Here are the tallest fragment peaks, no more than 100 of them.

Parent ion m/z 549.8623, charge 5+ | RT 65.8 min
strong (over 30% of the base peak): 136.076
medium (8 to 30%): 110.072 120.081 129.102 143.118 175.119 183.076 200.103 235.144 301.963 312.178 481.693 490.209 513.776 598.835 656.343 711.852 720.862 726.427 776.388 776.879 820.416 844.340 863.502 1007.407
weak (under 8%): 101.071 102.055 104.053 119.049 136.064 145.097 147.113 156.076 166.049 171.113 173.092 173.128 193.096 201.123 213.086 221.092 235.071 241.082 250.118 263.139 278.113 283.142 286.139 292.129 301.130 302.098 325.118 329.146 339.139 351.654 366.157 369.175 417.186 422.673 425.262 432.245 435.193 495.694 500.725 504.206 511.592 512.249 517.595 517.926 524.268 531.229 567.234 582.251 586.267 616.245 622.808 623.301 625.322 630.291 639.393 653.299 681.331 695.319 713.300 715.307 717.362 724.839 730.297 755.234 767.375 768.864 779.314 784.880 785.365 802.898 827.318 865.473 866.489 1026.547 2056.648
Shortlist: {"MPHGGSYNYVAQEDGIYHSTLIHR": "very strong, 99%"}
Formula: C121H177N35O37S; Calculated mass: 2744.2765 Da; Error: -0.5 ppm; Intensity explained: 62%; Bond coverage: 16 of 23; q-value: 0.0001
Annotation:
101.071 → Q immonium
102.055 → E immonium
104.053 → M immonium
110.072 → H immonium
136.076 → Y immonium
143.118 → int. VA-CO
171.113 → int. VA
175.119 → y1
200.103 → int. AQ
235.144 → int. YV-CO
250.118 → int. YN-CO
263.139 → int. YV
278.113 → int. YN
286.139 → int. DGI
301.130 → int. YH
302.098 → int. EDG
312.178 → y2
329.146 → int. AQE
339.139 → int. HGGS
366.157 → b3
422.673 → b8^2
425.262 → y3
432.245 → y7^2
495.694 → b9-NH3^2
504.206 → b9^2
513.776 → y8^2
567.234 → b6
598.835 → y10^2
639.393 → y5
656.343 → y11^2
711.852 → y12-H2O^2
720.862 → y12^2
726.427 → y6
730.297 → b7
776.388 → y13-NH3^2
820.416 → y14^2
827.318 → b8-NH3
844.340 → b8
1007.407 → b9
1026.547 → y8

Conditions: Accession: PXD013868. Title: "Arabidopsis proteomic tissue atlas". Sample organism: Arabidopsis thaliana. The sample: strain: Columbia-0; genotype: wild type. Proteins were subjected to digestion with trypsin. Fragmentation: HCD; instrument: Q Exactive HF.